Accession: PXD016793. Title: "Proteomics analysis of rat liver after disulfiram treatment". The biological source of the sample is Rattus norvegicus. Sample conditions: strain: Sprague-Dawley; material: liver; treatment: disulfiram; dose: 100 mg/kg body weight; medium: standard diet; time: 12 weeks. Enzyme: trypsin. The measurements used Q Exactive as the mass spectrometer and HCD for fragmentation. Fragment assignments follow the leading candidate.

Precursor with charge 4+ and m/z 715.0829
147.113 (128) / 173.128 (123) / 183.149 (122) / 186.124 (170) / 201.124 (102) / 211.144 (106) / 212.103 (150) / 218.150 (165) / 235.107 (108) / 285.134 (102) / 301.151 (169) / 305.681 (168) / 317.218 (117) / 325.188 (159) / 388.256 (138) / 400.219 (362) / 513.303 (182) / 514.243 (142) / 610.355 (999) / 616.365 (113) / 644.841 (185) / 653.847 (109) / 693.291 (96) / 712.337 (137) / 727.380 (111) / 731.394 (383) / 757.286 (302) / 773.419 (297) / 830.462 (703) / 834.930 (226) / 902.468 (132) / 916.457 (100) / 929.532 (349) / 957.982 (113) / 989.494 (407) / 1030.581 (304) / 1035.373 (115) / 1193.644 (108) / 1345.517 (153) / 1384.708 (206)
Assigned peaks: y1 +K = 147.113 | y3 +D[-18.0106]G = 301.151 | y4 +V = 400.219 | y5 +L = 513.303 | y6 +P = 610.355 | y6++ = 305.681 | y7 +Y = 773.419 | y8 +E = 902.468 | y9 +S = 989.494 | y13 = 1384.708 | b7 = 757.286 | b11 = 1345.517 | y2-H2O = 186.124 | b7-CH4SO = 693.291 | internal PL-CO = 183.149 | internal PL = 211.144 | internal PN = 212.103 | internal AY = 235.107 | internal PNL = 325.188
Peptide call: GTHM[+15.9949]ENAYDFYKPNLASEYPLVD[-18.0106]GK - likely, 75%
Observed mass: 2856.302 Da